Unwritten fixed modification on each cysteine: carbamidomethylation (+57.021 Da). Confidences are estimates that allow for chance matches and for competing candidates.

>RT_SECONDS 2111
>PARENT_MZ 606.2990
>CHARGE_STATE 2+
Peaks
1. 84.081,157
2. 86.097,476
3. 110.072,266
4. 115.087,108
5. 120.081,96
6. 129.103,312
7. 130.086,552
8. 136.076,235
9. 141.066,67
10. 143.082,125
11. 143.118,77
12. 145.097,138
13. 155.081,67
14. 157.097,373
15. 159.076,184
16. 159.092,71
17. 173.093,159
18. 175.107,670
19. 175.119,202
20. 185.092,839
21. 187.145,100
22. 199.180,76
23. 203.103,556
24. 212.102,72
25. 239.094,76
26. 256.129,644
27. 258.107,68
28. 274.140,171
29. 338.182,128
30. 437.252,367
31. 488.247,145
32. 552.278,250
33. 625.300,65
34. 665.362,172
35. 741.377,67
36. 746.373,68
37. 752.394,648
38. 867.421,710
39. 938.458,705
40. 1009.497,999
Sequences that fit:
- TTAADSLDVYR, firm
Calculated monoisotopic mass: 1210.5830 Da
Error: +0.4 ppm
Cleavages seen: 9 of 10
Protein match: Anthranilate synthase component 1 (trpE, Q0RFX6)
Interpreted peaks:
- y1+, 175.119
- y2+, 338.182
- y3+, 437.252
- y4+, 552.278
- y5+, 665.362
- y6+, 752.394
- y7+, 867.421
- y8+, 938.458
- y9+, 1009.497
- b2+, 203.103
- b3+, 274.140
- b2-H2O+, 185.092
- b3-H2O+, 256.129
- a2+, 175.107
- int. AA-CO, 115.087
- int. AA, 143.082
- int. TA-CO, 145.097
- int. TA-H2O, 155.081
- int. TA, 173.093
- int. AAD, 258.107
- imm L/I, 86.097
- imm Y, 136.076

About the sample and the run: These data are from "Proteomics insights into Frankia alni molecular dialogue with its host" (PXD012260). The sample was obtained from Frankia alni ACN14a. Recorded for this sample: strain: ACN14a. Digestion enzyme: trypsin. Mass spectrometer used: Q Exactive.